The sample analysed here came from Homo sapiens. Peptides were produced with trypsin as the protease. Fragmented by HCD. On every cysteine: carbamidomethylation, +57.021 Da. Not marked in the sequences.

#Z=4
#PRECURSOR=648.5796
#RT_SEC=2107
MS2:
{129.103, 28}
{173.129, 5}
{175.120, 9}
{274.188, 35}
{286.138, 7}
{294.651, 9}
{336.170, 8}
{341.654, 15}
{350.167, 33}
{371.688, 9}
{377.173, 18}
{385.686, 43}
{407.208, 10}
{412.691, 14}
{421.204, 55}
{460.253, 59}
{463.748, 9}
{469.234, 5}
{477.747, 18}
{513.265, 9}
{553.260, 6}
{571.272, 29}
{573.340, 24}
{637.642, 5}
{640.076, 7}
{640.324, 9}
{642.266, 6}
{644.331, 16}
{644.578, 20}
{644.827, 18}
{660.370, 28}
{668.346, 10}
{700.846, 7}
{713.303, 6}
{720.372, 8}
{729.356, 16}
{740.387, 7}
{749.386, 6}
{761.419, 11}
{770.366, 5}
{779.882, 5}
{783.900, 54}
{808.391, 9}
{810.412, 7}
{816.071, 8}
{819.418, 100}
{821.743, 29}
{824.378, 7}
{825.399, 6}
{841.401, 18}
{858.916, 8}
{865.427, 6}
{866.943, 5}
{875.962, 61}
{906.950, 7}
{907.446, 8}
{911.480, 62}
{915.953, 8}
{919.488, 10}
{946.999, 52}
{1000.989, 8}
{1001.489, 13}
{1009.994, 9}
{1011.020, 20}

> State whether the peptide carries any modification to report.
No, none.

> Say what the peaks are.
* 819.418 = y15++
* 911.480 = y17++
* 875.962 = y16++
* 460.253 = y4
* 421.204 = b8++
* 783.900 = y14++
* 946.999 = y18++
* 385.686 = b7++
* 274.188 = y2
* 350.167 = b6++
* 821.743 = y23+++
* 571.272 = b5
* 660.370 = y6
* 573.340 = y5
* 644.578 = precursor-NH3++++ 13C
* 1011.020 = y19++
* 477.747 = b9++
* 841.401 = b8
* 644.827 = precursor-NH3++++ 13C2
* 377.173 = b7-NH3++
* 644.331 = precursor-NH3++++
* 341.654 = b6-NH3++
* 412.691 = b8-NH3++
* 1001.489 = b19-NH3++
* 761.419 = y7
* 919.488 = y9
* 513.265 = b10++
* 1009.994 = b19++
* 175.120 = y1
* 907.446 = b17-NH3++
* 915.953 = b17++
* 1000.989 = b19-H2O++
* 740.387 = y13++
* 824.378 = b8-NH3
* 906.950 = b17-H2O++
* 286.138 = b5++
* 810.412 = y15-H2O++
* 865.427 = b16++
* 553.260 = b5-H2O
* 469.234 = b9-NH3++
* 770.366 = b7

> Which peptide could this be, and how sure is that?
KSMSHQAAIASQRFEGTTSLGEVR
Estimated probability: 99%

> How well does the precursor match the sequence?
The m/z should be 648.5803 in theory, so the error is -1.1 ppm.

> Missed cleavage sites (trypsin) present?
2; cleavage was missed after K1 and R13.